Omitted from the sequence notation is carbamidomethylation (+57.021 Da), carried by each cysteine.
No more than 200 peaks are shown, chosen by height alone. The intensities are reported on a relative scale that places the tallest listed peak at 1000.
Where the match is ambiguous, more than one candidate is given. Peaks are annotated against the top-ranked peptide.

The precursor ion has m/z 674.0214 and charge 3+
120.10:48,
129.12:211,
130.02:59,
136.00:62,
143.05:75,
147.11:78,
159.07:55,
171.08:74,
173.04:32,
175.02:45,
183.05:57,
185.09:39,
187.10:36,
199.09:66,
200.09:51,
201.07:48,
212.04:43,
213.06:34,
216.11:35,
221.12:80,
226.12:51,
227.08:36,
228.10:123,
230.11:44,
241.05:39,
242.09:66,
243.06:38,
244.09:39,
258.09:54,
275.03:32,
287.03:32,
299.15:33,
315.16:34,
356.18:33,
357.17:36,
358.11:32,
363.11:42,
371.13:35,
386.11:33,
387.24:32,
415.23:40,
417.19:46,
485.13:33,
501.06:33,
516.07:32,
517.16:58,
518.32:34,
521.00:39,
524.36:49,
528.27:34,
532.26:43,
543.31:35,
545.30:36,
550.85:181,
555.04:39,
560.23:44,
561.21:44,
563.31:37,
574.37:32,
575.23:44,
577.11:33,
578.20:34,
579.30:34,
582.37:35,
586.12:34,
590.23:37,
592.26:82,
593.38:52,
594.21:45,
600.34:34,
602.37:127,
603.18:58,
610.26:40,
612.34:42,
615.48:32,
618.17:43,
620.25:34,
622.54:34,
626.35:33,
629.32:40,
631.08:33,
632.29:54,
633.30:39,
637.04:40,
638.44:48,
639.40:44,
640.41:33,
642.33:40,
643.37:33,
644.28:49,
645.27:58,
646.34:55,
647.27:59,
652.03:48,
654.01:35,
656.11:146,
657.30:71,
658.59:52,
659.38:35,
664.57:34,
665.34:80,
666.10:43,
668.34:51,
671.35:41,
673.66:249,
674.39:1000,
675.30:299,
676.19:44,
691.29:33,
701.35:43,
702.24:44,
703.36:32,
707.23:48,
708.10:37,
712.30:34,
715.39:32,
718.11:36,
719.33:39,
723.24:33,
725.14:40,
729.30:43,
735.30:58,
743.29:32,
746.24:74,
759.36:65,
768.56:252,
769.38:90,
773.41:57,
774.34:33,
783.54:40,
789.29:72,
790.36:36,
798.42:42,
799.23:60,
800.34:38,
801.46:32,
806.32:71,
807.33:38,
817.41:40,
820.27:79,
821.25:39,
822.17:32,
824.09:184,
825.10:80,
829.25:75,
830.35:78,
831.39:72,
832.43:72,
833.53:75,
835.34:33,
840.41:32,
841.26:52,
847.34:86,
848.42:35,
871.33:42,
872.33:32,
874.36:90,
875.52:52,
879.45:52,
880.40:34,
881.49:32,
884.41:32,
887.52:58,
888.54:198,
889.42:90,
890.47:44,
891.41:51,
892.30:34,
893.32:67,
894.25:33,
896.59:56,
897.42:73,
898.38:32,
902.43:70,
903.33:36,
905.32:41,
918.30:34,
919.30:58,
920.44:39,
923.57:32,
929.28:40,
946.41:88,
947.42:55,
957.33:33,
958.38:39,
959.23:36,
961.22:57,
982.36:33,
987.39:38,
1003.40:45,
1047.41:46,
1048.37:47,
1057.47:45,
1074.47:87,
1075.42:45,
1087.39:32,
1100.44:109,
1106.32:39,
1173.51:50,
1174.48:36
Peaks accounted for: 147.11 y(1), 417.19 y(4), 532.26 y(5), 645.27 y(6), 746.24 y(7), 656.11 y(12) 2+, 768.56 y(14) 2+, 228.10 b(3), 356.18 b(4), 485.13 b(5), 129.12 b(2) or y(1)-H2O, 847.34 y(8) or b(8), 1074.47 b(10) or y(10)
Hits:
  GAVQEPQHVQVTTLDNGVK | 99%
Mods: none; Share of listed intensity explained: 11%; Backbone bonds with an ion: 9 of 18; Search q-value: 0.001; From protein: Uncharacterized protein (A0A913YMC4); Organism: Exaiptasia diaphana; Neutral mass: 2019.042 Da

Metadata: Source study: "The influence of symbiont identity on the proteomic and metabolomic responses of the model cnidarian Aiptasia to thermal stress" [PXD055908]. The sample is from Exaiptasia diaphana. Sample details: material: host tissue fraction (symbionts removed). Proteins were digested with trypsin. Instrument used: Orbitrap Fusion Lumos. Fragmentation used: HCD. Expect fragment mass errors of up to 0.5 m/z.